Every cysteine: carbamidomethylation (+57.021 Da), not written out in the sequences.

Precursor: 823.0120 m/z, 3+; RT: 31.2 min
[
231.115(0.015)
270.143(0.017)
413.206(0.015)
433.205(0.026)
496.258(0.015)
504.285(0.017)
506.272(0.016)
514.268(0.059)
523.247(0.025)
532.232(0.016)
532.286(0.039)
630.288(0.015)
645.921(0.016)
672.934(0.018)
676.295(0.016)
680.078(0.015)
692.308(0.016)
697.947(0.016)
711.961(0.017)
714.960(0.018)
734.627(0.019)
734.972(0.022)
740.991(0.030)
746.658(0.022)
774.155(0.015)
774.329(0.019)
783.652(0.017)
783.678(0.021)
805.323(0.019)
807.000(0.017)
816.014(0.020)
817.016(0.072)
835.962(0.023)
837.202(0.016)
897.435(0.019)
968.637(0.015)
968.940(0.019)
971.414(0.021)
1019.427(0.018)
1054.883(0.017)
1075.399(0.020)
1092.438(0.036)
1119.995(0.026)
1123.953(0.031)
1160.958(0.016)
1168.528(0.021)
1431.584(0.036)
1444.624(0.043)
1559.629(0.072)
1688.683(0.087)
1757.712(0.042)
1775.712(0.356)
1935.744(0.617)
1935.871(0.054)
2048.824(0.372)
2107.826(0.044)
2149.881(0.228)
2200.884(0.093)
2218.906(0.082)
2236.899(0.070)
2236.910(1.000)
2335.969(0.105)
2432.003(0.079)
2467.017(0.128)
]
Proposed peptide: MVSTLCSEDVCQCAERPCHK
Probability: 0.99
PTMs: only the fixed ones | Theoretical neutral mass: 2466.0218 Da | Error: -3.1 ppm | Cleavages seen: 12 of 19 | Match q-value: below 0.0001 | Source protein: Complement C4B (Chido/Rodgers blood group) (c4b, A0A8D0CMF4) | Location: 1545-1564 | Observed mass: 2466.014 Da | Residues whose order the peaks leave open: V10-C13, A14-C18
Fragment ions: 2236.910 is y18; 1935.744 is y15; 2048.824 is y16; 1775.712 is y14; 2149.881 is y17; 2467.017 is precursor; 2335.969 is y19; 1688.683 is y13; 2218.906 is y18-H2O; 817.016 is precursor-H2O+++; 1559.629 is y12; 514.268 is b5-H2O; 1444.624 is y11; 1757.712 is y14-H2O; 532.286 is b5; 1092.438 is b18++; 897.435 is y7; 504.285 is a5; 692.308 is b6; 1160.958 is b19++; 231.115 is b2

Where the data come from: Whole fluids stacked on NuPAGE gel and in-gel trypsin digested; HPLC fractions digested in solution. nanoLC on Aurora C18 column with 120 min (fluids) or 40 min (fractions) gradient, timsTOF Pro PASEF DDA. Protease: trypsin. Tandem mass spectra were obtained on timsTOF Pro.